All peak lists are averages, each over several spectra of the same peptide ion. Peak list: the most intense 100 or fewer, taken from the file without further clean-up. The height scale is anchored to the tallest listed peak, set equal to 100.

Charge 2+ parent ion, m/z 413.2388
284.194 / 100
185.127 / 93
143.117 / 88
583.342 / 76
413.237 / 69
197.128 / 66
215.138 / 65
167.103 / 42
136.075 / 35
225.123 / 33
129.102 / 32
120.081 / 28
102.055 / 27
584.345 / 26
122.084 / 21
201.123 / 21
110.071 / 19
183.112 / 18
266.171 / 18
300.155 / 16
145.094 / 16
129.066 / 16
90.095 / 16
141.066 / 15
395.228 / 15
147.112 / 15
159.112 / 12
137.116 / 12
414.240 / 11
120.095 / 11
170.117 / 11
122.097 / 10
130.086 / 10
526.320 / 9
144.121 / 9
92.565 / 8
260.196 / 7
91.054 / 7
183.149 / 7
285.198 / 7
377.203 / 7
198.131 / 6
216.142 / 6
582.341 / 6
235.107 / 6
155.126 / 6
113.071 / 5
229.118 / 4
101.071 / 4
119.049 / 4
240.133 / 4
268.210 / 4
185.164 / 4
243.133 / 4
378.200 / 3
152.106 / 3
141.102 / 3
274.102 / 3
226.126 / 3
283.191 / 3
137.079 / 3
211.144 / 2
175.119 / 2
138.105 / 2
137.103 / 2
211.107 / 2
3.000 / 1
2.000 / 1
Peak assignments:
185.127  y1 +R[Label:13C(6)15N(4)]
284.194  y2 +V
526.320  y4 +IE
583.342  y5 +G
243.133  b2 +EL
300.155  b3 +G
225.123  b2-18
395.228  b4-18
102.055  a1
215.138  a2
413.237  precursor^2
201.123  EV-28 internal
211.107  EV-18 internal
229.118  EV internal
216.142  a2 M+1
226.126  b2-18 M+1
285.198  y2 M+1
584.345  y5 M+1
Candidate: ELGIEVR[Label:13C(6)15N(4)]
Estimated probability: 99%
Formula: C29[13C]6H62N6[15N]4O12
Theoretical neutral mass: 824.4631 Da
Explained intensity: 47%
Organism: Escherichia coli

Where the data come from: The biological source of the sample is Escherichia coli. Tandem mass spectra were obtained by HCD.